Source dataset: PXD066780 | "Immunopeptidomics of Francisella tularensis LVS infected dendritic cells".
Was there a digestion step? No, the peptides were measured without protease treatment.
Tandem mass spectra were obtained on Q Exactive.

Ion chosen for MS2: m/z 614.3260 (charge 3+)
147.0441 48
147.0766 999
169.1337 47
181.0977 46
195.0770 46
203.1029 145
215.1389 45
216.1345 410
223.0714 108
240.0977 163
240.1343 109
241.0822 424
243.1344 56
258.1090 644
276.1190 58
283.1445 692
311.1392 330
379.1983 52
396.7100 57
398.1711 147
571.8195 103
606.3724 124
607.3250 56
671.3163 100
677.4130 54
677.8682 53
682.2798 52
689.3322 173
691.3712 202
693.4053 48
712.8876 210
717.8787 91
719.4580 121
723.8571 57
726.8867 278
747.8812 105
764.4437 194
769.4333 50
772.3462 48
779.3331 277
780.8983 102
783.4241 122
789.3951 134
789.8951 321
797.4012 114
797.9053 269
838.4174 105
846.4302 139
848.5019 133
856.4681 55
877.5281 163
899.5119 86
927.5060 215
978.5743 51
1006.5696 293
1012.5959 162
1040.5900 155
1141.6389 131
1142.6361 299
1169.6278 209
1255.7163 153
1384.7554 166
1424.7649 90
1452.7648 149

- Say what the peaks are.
  147.0766 [y1] | 276.1190 [y2] | 311.1392 [b2] | 398.1711 [b3] | 689.3322 [b5] | 607.3250 [b10^2] | 691.3712 [b12^2] | 1452.7648 [b13] | 726.8867 [b13^2] | 783.4241 [b14^2] | 258.1090 [y2-18] | 671.3163 [b5-18] | 717.8787 [b13-18^2] | 283.1445 [a2] | 1424.7649 [a13] | 240.1343 [internal PAA] | 379.1983 [internal YSK] | 606.3724 [internal PRLPAA]

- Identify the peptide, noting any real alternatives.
  FYSKYSAPRLPAALEQ [99%]

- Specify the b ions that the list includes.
  b2, b3, b5, b10, b12, b13 and b14.